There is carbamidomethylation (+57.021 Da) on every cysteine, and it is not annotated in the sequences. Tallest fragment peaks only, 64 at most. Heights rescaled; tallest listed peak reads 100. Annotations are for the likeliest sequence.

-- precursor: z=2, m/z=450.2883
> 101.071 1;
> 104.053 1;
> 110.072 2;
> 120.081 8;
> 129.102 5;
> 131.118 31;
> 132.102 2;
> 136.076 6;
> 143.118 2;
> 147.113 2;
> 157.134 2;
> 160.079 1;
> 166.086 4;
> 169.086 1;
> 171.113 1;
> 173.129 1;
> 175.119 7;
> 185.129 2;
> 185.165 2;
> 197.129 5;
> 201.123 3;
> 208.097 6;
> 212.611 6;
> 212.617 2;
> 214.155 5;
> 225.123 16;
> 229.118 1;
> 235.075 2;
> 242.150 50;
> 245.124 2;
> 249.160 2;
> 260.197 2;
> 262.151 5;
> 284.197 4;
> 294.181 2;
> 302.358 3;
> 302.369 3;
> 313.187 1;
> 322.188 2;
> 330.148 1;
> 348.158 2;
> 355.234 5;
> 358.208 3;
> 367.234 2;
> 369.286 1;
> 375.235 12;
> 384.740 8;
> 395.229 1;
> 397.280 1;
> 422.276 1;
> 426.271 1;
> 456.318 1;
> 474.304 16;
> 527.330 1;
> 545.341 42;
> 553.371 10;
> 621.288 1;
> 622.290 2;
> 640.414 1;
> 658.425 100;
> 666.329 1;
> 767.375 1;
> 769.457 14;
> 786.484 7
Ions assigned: 101.071 imm Q, 143.118 int AV-CO, 157.134 int LA-CO, 171.113 int AV, 173.129 int IS-CO, 175.119 y1, 185.129 int LA, 201.123 int IS, 214.155 a2, 225.123 b2-NH3, 242.150 b2, 245.124 y2-NH3, 262.151 y2, 284.197 int LAV, 313.187 int QLA, 355.234 b3, 358.208 y3-NH3, 375.235 y3, 384.740 y7-H2O++, 397.280 int LAVI, 426.271 b4, 474.304 y4, 527.330 y5-H2O, 545.341 y5, 640.414 y6-H2O, 658.425 y6, 769.457 y7-NH3, 786.484 y7
Proposed peptides: {"LQLAVISR": "99%"}
Elemental formula: C40H74N12O11; Theoretical neutral mass: 898.5600 Da; Error: +2.3 ppm; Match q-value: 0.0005; Neutral mass: 898.562 Da; Peptide ends: one end was not made by the enzyme

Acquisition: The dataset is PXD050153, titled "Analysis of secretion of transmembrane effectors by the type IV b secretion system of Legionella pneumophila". Species: Legionella pneumophila. Digestion: trypsin. Fragmentation by HCD; spectra measured on Q Exactive.